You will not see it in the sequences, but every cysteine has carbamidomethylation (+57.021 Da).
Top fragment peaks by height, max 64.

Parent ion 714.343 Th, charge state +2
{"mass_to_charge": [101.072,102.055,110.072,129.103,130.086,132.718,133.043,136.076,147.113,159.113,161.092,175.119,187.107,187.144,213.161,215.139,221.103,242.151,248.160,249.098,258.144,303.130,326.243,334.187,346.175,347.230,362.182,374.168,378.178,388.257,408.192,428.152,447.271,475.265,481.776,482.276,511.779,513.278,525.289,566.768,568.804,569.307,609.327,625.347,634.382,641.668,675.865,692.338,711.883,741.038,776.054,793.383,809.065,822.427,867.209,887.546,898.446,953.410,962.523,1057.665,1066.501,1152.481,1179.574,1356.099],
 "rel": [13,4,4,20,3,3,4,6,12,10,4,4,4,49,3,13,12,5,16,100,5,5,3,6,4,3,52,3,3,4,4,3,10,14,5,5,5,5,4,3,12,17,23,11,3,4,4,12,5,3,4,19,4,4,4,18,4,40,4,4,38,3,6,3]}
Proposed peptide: (-17.03)-QHILCTGNLCTK
P(correct): 0.99
Chemical formula: C59H98N18O19S2; Calculated monoisotopic mass: 1426.6697 Da; Explained intensity: 56%; Bonds covered: 8 of 11; Measured neutral mass: 1426.671 Da
Ions assigned: Imm-Q at 101.072, Imm-H at 110.072, y1-H2O at 129.103, y1-NH3 at 130.086, Imm-C(cam) at 133.043, y1 at 147.113, a2 at 221.103, y2 at 248.160, b2 at 249.098, a3 at 334.187, b3 at 362.182, y3 at 408.192, a4 at 447.271, b4 at 475.265, y6 at 692.338, y7 at 793.383, y8 at 953.410, y9 at 1066.501, y10 at 1179.574

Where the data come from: Species: Homo sapiens. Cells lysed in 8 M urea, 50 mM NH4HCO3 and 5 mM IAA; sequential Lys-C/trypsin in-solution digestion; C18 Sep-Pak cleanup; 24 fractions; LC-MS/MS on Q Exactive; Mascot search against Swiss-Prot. Peptides were fragmented with HCD.